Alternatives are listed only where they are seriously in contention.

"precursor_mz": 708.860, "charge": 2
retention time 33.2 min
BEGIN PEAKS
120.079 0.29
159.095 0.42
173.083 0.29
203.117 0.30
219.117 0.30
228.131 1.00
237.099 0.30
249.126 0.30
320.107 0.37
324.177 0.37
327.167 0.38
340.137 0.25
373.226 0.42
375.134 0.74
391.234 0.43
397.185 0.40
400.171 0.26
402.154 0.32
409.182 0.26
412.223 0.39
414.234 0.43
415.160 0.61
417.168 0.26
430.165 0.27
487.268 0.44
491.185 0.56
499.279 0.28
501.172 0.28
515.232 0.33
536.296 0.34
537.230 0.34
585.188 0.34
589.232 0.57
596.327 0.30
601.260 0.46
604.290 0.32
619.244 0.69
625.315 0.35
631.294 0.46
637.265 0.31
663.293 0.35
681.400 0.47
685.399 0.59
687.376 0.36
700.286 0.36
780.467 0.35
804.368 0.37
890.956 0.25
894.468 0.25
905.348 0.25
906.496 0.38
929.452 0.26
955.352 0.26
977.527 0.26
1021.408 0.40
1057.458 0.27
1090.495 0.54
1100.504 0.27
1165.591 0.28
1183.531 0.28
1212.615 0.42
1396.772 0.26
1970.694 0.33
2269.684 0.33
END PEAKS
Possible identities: {"AGVVSTGLIQNGDW": "secure, 99%"}
Modified residues: none
Formula: C62H97N17O21
Monoisotopic mass: 1415.7045 Da
Intensity explained: 19%
Ions assigned: {"228.131": "b3", "414.234": "b5", "491.185": "y4", "619.244": "y5", "685.399": "b8", "780.467": "b9-H2O", "1090.495": "y10", "1212.615": "b13"}

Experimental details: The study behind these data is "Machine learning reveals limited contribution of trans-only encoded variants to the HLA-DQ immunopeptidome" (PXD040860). The sample is from Homo sapiens. The samples were not digested with a protease. Recorded on TripleTOF 5600.